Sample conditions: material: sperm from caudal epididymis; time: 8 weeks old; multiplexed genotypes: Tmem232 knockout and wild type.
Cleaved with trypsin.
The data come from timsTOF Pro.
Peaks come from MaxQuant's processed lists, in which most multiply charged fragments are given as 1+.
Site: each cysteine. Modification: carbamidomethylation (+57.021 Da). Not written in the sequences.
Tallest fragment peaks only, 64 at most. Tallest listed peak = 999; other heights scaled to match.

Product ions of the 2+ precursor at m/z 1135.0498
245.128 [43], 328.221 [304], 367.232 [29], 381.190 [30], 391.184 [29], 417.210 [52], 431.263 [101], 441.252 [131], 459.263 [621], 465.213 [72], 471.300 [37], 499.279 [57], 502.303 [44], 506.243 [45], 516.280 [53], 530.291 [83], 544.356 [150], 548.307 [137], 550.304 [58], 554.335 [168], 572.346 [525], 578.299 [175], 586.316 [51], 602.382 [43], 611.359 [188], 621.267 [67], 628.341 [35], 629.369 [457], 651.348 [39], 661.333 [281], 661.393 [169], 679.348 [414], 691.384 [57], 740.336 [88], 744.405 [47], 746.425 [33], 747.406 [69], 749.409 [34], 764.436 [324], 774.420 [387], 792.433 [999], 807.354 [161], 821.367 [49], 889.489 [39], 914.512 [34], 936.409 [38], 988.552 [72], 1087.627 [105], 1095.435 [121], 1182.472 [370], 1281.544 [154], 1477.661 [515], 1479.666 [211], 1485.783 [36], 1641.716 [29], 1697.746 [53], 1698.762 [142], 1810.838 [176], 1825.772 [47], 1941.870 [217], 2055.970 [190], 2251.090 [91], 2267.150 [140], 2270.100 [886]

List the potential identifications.
TILMIGYPVVSCQWDEETK (0.99)

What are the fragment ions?
506.24 [y4], 621.27 [y5], 807.35 [y6], 1095.44 [y8], 1182.47 [y9], 1281.54 [y10], 1477.66 [y12], 1697.75 [y14], 1810.84 [y15], 1941.87 [y16], 328.22 [b3], 459.26 [b4], 572.35 [b5], 629.37 [b6], 792.43 [b7], 889.49 [b8], 988.55 [b9], 1087.63 [b10], 441.25 [b4-H2O], 554.34 [b5-H2O], 611.36 [b6-H2O], 774.42 [b7-H2O], 544.36 [a5], 764.44 [a7], 417.21 [GYPV internal], 465.21 [MIGY internal], 471.30 [ILMI internal]

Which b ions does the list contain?
b3, b4, b5, b6, b7, b8, b9 and b10.

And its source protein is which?
Inactive ribonuclease-like protein 9 (Rnase9, P60154), residues 152 to 170.

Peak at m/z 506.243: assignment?
The ion y4 accounts for m/z 506.243: the last 4 residues (EETK), charge 1+.